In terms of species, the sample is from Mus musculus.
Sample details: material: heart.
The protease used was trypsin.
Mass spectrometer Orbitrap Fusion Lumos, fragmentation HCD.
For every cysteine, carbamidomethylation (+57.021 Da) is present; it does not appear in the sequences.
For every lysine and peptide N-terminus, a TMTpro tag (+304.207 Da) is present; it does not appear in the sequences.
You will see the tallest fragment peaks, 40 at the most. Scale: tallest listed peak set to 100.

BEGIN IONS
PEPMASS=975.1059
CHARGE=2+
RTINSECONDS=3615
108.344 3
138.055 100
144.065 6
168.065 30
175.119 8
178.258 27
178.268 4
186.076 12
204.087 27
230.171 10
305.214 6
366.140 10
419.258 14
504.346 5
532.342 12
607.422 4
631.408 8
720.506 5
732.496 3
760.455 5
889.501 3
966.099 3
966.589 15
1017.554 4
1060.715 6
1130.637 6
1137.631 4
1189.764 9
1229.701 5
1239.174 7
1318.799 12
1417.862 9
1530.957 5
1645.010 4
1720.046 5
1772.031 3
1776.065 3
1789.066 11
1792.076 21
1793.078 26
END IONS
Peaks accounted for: 175.119 = y1; 607.422 = y2; 720.506 = y3; 1060.715 = y6; 1189.764 = y7; 1318.799 = y8; 1417.862 = y9; 1530.957 = y10; 419.258 = b1; 532.342 = b2; 631.408 = b3; 760.455 = b4; 889.501 = b5; 1017.554 = b6; 1130.637 = b7; 1229.701 = b8; 504.346 = a2; 966.099 = parent-H2O++; 966.589 = parent-NH3++; 305.214 = whole tag
Best candidate: NIVEEQLVLKR [0.99]
Mods: only the fixed ones; Chemical formula: C75[13C]14H155N19[15N]4O24; Theoretical neutral mass: 1948.1966 Da; Mass error: +0.3 ppm; Share of listed intensity explained: 31%; Protein: Complex I assembly factor ACAD9, mitochondrial (Acad9, Q8JZN5); Position in protein: 526-536; Protein's organism: Mus musculus